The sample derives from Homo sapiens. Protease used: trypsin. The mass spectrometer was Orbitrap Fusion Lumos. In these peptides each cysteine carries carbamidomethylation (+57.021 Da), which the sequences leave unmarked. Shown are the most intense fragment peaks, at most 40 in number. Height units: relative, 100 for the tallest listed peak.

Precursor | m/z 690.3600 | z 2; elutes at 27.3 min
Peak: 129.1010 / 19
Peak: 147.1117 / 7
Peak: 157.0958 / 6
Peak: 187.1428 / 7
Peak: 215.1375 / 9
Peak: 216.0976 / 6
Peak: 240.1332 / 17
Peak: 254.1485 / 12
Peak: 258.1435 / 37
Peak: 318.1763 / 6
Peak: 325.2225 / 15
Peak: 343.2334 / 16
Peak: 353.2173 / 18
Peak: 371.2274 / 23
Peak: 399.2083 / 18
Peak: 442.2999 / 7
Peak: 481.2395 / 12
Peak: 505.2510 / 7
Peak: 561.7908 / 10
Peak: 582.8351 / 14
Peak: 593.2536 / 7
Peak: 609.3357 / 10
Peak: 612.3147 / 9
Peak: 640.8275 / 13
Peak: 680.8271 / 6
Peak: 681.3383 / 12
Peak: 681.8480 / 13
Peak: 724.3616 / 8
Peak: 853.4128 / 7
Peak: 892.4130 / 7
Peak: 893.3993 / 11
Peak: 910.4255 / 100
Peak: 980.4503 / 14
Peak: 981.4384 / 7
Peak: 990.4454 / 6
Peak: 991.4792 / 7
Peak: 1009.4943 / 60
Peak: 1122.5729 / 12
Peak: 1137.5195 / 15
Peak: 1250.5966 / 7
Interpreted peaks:
ion	m/z
y1	147.11
y3	318.18
y4	481.24
y5	609.34
y6	724.36
y7	853.41
y8	910.43
y9	1009.49
y9^2	505.25
y10	1122.57
y10^2	561.79
y11^2	612.31
y12^2	640.83
b2	157.10
b3	258.14
b4	371.23
y8-H2O	892.41
y8-NH3	893.40
y9-H2O	991.48
b3-H2O	240.13
b4-H2O	353.22
a2	129.10
a4	343.23
precursor-NH3^2	681.85
int TL-CO	187.14
int TL	215.14
Proposed peptides:
1) VGTLVGEDKYGNK (very strong, 99%)
Modifications: none
Precursor error: -2.8 ppm
Source protein: NADH dehydrogenase [ubiquinone] 1 alpha subcomplex subunit 12 (NDUFA12, Q9UI09)
Residues: 35-47
Taxon: Homo sapiens
Order taken from the database: G11-N12